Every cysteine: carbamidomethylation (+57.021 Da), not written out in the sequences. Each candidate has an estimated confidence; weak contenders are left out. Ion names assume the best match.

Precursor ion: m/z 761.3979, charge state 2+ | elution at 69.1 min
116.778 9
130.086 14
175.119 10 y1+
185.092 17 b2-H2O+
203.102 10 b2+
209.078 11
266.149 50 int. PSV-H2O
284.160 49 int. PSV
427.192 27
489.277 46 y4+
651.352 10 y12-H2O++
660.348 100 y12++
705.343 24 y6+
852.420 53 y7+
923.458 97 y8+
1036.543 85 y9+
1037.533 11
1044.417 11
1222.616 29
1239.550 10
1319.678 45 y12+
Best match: TTPSVIAFTDKGER
Estimated probability: 0.99
Other possibilities: nothing close
Modified residues: none
Calculated monoisotopic mass: 1520.7835 Da
Precursor mass error: -1.5 ppm
Explained intensity: 83%
Backbone bonds with an ion: 7 of 13
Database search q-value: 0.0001
Protein: Uncharacterized protein (CHLRE_09g393200v5, A0A2K3DDD4)
Residues: 73-86
Organism: Chlamydomonas reinhardtii

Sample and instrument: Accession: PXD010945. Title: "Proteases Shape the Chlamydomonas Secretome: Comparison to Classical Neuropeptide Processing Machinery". Biological source: Chlamydomonas reinhardtii. The sample: material: soluble secretome of mating gametes; extract: SDS-PAGE gel slice, tryptic digest. Digestion was done with trypsin. MS used: Orbitrap Fusion.